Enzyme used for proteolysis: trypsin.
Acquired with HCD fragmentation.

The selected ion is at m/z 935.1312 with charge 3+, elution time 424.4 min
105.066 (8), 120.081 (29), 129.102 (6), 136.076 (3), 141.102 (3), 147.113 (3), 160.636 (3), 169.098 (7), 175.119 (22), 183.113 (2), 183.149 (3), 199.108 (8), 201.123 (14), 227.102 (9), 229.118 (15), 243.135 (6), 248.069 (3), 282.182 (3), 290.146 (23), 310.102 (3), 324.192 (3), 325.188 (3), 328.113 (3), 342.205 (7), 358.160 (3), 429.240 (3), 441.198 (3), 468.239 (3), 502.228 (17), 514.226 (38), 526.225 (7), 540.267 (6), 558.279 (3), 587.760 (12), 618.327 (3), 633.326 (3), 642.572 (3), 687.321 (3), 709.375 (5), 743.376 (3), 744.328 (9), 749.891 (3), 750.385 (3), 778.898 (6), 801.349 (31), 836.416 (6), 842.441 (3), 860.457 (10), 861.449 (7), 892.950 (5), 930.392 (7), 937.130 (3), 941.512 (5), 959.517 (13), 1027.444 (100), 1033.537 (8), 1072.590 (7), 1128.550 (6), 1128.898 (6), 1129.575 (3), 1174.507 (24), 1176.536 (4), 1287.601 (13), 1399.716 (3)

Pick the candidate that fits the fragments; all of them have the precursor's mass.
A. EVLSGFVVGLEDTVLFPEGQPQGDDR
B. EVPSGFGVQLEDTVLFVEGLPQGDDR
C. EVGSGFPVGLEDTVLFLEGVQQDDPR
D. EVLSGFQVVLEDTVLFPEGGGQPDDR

Choose D, EVLSGFQVVLEDTVLFPEGGGQPDDR.

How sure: 0.99
Fragment ions: 175.119 y1 +R, 290.146 y2 +D, 502.228 y4 +PD, 744.328 y7 +GGQ, 801.349 y8 +G, 930.392 y9 +E, 1027.444 y10 +P, 514.226 y10(2+), 1174.507 y11 +F, 587.760 y11(2+), 1287.601 y12 +L, 229.118 b2 +EV, 342.205 b3 +L, 429.240 b4 +S, 633.326 b6 +GF, 860.457 b8 +QV, 959.517 b9 +V, 324.192 b3-H2O, 468.239 b5-H2O, 743.376 b7-H2O, 842.441 b8-H2O, 941.512 b9-H2O, 1399.716 b13-H2O, 201.123 a2, 199.108 int. PE-CO, 227.102 int. PE, 243.135 int. LE, 328.113 int. PDD, 358.160 int. LED, 526.225 int. PEGGGQ, 120.081 imm(F)